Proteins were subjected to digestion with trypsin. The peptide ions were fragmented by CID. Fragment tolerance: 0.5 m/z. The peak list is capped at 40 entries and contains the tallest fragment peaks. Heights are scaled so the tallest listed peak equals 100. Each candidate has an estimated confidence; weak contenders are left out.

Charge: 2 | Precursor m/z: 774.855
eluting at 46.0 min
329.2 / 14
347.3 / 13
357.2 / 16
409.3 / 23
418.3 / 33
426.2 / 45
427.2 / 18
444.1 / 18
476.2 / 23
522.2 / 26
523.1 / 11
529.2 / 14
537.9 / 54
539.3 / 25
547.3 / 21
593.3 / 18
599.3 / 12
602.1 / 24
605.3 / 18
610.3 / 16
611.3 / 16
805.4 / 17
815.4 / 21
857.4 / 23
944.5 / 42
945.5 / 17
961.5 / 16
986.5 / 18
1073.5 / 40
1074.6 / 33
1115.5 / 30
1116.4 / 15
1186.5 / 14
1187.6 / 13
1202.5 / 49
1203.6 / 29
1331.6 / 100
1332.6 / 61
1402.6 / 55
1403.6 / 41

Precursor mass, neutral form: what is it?
1547.695 Da, which is the difference m/z − 1.00728 multiplied by 2.

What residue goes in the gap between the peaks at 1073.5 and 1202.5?
A difference of 129.0 is observed; it matches glutamate (E), residue mass 129.0.

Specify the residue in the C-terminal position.
K, lysine.

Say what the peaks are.
347.3 [y3 +EAK] | 476.2 [y4 +E] | 605.3 [y5 +E] | 805.4 [y7 +AE] | 961.5 [y8 +R] | 1074.6 [y9 +I] | 537.9 [y9 2+] | 1203.6 [y10 +E] | 1332.6 [y11 +E] | 815.4 [b7] | 944.5 [b8 +E] | 1073.5 [b9 +E] | 1202.5 [b10 +E] | 1331.6 [b11 +E] | 1402.6 [b12 +A] | 329.2 [y3-H2O] | 1186.5 [y10-NH3] | 945.5 [b8 isotope] | 1403.6 [b12 isotope]

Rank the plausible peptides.
TDEEIRAEEEEAK, 0.99

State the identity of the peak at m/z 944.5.
m/z 944.5 is b8: the first 8 residues (TDEEIRAE), charge 1+.

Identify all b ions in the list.
b7, b8, b9, b10, b11 and b12.